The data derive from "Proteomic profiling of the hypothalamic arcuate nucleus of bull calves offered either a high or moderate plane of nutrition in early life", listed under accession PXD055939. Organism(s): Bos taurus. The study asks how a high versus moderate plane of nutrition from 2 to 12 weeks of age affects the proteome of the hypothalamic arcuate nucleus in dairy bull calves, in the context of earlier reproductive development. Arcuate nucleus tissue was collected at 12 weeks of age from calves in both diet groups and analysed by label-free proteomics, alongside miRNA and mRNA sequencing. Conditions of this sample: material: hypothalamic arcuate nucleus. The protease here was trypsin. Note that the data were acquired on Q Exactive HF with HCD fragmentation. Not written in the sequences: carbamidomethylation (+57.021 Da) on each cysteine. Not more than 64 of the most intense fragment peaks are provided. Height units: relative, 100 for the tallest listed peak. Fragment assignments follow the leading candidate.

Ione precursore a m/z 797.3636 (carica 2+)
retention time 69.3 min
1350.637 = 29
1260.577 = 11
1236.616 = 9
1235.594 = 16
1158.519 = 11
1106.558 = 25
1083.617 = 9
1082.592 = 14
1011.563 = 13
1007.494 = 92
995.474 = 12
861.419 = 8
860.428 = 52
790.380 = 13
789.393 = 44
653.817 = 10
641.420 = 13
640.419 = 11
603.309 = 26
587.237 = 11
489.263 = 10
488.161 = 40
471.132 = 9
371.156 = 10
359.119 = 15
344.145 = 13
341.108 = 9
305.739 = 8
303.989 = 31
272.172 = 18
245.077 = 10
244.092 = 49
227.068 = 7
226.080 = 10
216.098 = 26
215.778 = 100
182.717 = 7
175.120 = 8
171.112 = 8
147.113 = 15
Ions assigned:
147.113,y1
489.263,y4
603.309,y5
789.393,y6
860.428,y7
1007.494,y8
1106.558,y9
1235.594,y10
1350.637,y11
244.092,b2
359.119,b3
488.161,b4
587.237,b5
226.080,b2-18
227.068,b2-17
341.108,b3-18
471.132,b4-17
216.098,a2
245.077,internal-ED
344.145,internal-DEV
Best hit: NEDEVFAWNNEVK
Reliability: firm, 99%
Modifications: none
Formula: C70H100N18O25
Precursor error: +1.2 ppm
Matched intensity: 61%
Cleavages seen: 9 of 12
Protein: Alpha-aminoadipic semialdehyde dehydrogenase (ALDH7A1, Q2KJC9)
Protein's organism: Bos taurus